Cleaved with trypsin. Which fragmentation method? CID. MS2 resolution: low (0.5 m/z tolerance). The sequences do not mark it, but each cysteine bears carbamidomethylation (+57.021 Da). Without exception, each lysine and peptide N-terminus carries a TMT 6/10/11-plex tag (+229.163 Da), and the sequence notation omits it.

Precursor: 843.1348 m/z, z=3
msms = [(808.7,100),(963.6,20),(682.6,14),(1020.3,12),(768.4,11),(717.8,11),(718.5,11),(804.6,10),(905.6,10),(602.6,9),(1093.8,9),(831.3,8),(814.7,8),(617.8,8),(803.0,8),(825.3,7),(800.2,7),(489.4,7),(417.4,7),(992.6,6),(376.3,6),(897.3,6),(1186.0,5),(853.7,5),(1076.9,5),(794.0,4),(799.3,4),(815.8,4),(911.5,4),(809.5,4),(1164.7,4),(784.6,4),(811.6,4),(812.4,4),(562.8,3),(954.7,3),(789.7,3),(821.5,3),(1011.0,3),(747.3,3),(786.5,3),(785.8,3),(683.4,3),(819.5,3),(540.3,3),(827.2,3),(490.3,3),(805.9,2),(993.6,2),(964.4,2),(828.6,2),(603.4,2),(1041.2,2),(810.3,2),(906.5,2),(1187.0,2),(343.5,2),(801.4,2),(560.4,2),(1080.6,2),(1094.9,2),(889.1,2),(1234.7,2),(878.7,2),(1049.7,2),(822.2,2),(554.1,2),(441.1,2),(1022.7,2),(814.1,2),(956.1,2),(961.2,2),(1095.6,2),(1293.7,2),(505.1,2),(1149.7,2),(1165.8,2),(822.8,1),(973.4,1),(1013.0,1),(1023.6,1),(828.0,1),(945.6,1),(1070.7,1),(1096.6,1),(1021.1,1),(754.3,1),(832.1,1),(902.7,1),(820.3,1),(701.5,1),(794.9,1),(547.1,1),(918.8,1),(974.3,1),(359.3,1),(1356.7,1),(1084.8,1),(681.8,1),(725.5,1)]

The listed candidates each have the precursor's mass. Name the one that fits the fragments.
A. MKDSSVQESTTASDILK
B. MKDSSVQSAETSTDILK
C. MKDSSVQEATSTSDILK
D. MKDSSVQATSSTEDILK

C (MKDSSVQEATSTSDILK).

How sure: very strong, 99%
Assigned peaks:
mz,ion
376.3,y1
489.4,y2
602.6,y3
905.6,y6
992.6,y7
1093.8,y8
1164.7,y9
417.4,b3^2
682.6,b8^2
768.4,b10^2
963.6,b14^2
1020.3,b15^2
786.5,y5-H2O
804.6,y5 or y13^2
490.3,y2 13C
603.4,y3 13C
906.5,y6 13C
993.6,y7 13C
1094.9,y8 13C
1165.8,y9 13C